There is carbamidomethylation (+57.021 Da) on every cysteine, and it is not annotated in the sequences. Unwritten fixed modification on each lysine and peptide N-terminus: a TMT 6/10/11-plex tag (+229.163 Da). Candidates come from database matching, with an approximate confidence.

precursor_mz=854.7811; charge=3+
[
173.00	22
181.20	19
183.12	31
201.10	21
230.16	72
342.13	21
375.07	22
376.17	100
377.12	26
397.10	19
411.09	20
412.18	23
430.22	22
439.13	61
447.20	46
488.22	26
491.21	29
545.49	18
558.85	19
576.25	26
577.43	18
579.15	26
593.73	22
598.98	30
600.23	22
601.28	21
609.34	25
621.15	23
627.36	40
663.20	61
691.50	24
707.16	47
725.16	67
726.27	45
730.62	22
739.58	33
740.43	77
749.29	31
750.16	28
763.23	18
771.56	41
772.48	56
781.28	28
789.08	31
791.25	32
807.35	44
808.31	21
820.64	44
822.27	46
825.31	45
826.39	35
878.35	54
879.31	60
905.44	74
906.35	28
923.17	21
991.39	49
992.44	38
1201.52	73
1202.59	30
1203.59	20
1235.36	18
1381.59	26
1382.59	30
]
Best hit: S(+79.97)LSQPTPPPM(+15.99)PILSQSEAK 55%; alternatively SLS(+79.97)QPTPPPM(+15.99)PILSQSEAK 40%
The fragments leave the site open.
Source protein: Microtubule-actin cross-linking factor 1, isoforms 6/7 (MACF1, O94854); Location: 3094-3112; Organism: Homo sapiens; Observed mass: 2561.321 Da
Ions assigned, taking the likeliest candidate:
[
173.00	22 n/a
181.20	19 n/a
183.12	31 n/a
201.10	21 n/a
230.16	72 n/a
342.13	21 n/a
375.07	22 n/a
376.17	100 y1
377.12	26 y1 iso1
397.10	19 b1
411.09	20 n/a
412.18	23 b2-H3PO4
430.22	22 y2-NH3
439.13	61 n/a
447.20	46 y2
488.22	26 n/a
491.21	29 n/a
545.49	18 n/a
558.85	19 b9-H3PO4++
576.25	26 y3
577.43	18 n/a
579.15	26 b3-H2O
593.73	22 n/a
598.98	30 n/a
600.23	22 n/a
601.28	21 n/a
609.34	25 n/a
621.15	23 n/a
627.36	40 n/a
663.20	61 y4
691.50	24 n/a
707.16	47 b4-H2O
725.16	67 b4
726.27	45 n/a
730.62	22 n/a
739.58	33 n/a
740.43	77 n/a
749.29	31 n/a
750.16	28 n/a
763.23	18 y12-NH3++ or y12-H2O++
771.56	41 y12++
772.48	56 n/a
781.28	28 n/a
789.08	31 n/a
791.25	32 y5
807.35	44 n/a
808.31	21 n/a
820.64	44 y13++
822.27	46 n/a
825.31	45 b6-H3PO4
826.39	35 n/a
878.35	54 y6
879.31	60 n/a
905.44	74 n/a
906.35	28 n/a
923.17	21 b6
991.39	49 y7
992.44	38 y7 iso1
1201.52	73 y9
1202.59	30 y9 iso1
1203.59	20 n/a
1235.36	18 n/a
1381.59	26 n/a
1382.59	30 n/a
]

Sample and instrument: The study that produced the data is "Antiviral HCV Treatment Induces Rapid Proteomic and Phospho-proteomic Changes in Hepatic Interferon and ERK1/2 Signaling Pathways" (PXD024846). The sample is from Homo sapiens. Sample conditions: material: liver biopsy; clinical group: chronic hepatitis C virus infection; treatment: before and after direct-acting antiviral therapy mixed in TMT plex. The mass spectrometer used for acquisition was Orbitrap Fusion. Low-resolution MS/MS; allow 0.5 m/z on fragment masses.